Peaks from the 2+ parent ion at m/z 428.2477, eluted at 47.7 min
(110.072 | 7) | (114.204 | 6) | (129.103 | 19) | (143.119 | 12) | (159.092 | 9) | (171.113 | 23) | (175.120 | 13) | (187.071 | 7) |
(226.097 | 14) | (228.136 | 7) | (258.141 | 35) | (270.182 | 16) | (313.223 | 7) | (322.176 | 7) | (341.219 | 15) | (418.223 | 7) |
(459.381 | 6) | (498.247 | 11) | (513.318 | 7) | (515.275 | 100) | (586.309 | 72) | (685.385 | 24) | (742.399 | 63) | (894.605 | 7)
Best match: LGVAPGWR
Confidence: confident
Mods: none
Formula: C40H62N12O9
Error: +5.3 ppm
Protein match: Ubiquitin carboxyl-terminal hydrolase (UCHL1, A0A6J0T016)
Organism: Pogona vitticeps
Observed mass: 854.481 Da
Residues the ladder does not order: G6-W7
Fragment annotation:
- 175.12: y1+
- 418.22: y3+
- 515.28: y4+
- 258.14: y4++
- 586.31: y5+
- 685.39: y6+
- 742.40: y7+
- 171.11: b2+
- 270.18: b3+
- 341.22: b4+
- 498.25: y4-NH3+
- 143.12: a2+
- 313.22: a4+
- 228.14: internal GVA
- 159.09: imm W

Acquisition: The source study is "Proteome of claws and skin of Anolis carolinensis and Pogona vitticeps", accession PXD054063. The study's record names Anolis carolinensis and Pogona vitticeps. Experimental condition: material: back skin. Digested with trypsin. The instrument was Orbitrap Exploris 480, and the fragmentation method was HCD.